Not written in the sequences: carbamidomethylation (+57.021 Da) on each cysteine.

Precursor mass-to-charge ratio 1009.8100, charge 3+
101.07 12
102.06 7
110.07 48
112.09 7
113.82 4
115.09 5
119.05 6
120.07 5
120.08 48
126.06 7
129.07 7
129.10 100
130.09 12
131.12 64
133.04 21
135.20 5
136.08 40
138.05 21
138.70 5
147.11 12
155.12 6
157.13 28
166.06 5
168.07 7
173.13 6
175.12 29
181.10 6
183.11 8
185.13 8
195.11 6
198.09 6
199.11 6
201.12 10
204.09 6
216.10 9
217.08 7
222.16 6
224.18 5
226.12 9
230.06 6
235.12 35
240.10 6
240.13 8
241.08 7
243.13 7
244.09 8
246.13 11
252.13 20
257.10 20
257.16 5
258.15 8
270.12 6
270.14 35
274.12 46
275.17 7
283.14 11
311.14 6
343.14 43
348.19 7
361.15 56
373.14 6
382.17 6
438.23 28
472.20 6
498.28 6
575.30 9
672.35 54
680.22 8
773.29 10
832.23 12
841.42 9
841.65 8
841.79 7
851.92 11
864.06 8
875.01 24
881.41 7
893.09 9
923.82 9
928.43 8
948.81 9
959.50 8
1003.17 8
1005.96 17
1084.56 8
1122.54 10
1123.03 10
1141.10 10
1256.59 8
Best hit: LCSLFYTNEEVAKNTHCSSLPHYQK as its M+1 isotope
Match probability: 85%
Lower-ranked matches: something unlisted - 15%
Modifications: only the fixed ones; Formula: C132H200N36O42S2; Share of listed intensity explained: 46%; Backbone bonds with an ion: 9 of 24
Fragment matches:
101.07,Imm-Q
102.06,Imm-E
110.07,Imm-H
120.08,Imm-F
129.10,y1-H2O
130.09,y1-NH3
133.04,Imm-C(cam)
136.08,Imm-Y
147.11,y1
246.13,a2
257.16,y2-H2O
258.15,y2-NH3
274.12,b2
275.17,y2
343.14,b3-H2O
348.19,int(SLF)
361.15,b3
373.14,int(NEE)
438.23,y3
472.20,int(NEEV)
575.30,y4
672.35,y5
959.50,y8
1256.59,y10

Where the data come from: The sample was sourced from Homo sapiens. Recorded for this sample: material: peripheral blood mononuclear cells; treatment: inflammatory stimulation; extract: nuclear proteins; method: Q Exactive LC-MS/MS. Protease for the digest: trypsin. Dissociation method: HCD.